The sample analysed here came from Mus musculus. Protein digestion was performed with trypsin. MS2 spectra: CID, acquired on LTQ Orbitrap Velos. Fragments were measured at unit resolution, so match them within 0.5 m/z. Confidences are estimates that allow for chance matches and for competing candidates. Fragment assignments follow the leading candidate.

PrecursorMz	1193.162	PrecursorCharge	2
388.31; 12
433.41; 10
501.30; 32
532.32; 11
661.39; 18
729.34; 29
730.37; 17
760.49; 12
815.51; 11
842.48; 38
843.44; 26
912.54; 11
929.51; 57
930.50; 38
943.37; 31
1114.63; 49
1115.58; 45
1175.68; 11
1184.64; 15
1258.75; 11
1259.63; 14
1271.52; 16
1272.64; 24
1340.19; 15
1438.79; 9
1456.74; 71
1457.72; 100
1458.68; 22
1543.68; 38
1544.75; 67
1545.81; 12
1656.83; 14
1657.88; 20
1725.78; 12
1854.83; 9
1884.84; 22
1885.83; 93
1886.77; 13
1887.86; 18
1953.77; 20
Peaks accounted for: 1456.74 y12; 929.51 b7; 1114.63 y8; 1543.68 y13; 930.50 b7 13C; 842.48 b6; 501.30 b3; 943.37 y16++; 729.34 b5; 1884.84 y16; 661.39 y4; 730.37 b5 13C; 1271.52 b11; 1656.83 y14; 388.31 b2; 760.49 y5; 532.32 y3; 1258.75 y10; 433.41 y2; 1438.79 y12-H2O
Sequence: [TMT6plex]-ASLPMLSPTGSPQEVEVGK[TMT6plex] (confidence 99%)
Modified residues: a TMT 6/10/11-plex tag on the N-terminus and a TMT 6/10/11-plex tag on K19
Formula: C99[13C]8H179N23[15N]2O33S
Theoretical neutral mass: 2384.3027 Da
Bond coverage: 11 of 18
Taxon: Mus musculus